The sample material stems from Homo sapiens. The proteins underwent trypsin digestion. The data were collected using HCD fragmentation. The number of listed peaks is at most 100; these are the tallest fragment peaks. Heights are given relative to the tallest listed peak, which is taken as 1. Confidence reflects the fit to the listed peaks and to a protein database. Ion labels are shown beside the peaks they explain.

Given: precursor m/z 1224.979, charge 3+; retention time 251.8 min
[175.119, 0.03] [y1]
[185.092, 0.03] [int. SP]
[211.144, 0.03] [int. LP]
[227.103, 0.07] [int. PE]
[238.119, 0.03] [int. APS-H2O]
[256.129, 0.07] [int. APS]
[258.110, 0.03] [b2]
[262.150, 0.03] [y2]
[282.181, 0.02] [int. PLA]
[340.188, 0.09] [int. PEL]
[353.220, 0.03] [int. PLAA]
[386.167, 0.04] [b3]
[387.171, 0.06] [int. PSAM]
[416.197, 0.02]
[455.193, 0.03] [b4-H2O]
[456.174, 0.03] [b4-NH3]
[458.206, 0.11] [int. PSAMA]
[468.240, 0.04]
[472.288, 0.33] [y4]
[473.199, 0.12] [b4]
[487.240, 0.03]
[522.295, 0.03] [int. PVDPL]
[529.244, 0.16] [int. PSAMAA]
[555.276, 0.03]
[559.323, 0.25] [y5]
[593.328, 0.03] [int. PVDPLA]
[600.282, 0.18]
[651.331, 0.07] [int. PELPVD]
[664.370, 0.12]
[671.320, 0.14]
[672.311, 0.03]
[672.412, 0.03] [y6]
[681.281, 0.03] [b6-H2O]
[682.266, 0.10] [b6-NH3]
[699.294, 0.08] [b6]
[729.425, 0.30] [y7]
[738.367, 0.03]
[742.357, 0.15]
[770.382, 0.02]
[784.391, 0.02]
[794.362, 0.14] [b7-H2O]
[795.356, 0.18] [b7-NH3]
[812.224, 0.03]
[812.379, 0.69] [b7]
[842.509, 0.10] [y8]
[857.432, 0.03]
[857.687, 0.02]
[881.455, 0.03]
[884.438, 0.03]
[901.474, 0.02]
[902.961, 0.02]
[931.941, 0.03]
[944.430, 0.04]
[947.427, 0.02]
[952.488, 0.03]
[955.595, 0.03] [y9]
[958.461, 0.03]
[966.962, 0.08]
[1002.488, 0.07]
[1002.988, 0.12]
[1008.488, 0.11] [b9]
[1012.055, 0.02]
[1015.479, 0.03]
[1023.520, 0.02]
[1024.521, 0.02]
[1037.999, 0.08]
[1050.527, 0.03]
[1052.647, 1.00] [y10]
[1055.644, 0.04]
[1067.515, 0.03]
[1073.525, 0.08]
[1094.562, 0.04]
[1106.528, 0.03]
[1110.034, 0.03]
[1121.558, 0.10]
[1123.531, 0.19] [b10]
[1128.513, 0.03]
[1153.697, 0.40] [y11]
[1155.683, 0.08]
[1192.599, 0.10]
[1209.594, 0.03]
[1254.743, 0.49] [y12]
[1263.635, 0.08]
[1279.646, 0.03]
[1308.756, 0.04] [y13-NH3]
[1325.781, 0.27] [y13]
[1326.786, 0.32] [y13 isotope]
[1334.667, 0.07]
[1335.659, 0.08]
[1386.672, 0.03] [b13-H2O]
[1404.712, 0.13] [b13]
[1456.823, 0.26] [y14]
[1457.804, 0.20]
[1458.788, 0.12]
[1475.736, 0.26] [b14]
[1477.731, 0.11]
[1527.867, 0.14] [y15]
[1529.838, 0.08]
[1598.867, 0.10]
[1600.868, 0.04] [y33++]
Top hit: QEQSPELPVDPLAAPSAMAAAAAMATTPLLGLSPLSR
Chance of being right: 0.99
Mods: none
Molecular formula: C160H266N42O52S2
Explained intensity: 70%
Bond coverage: 23 of 36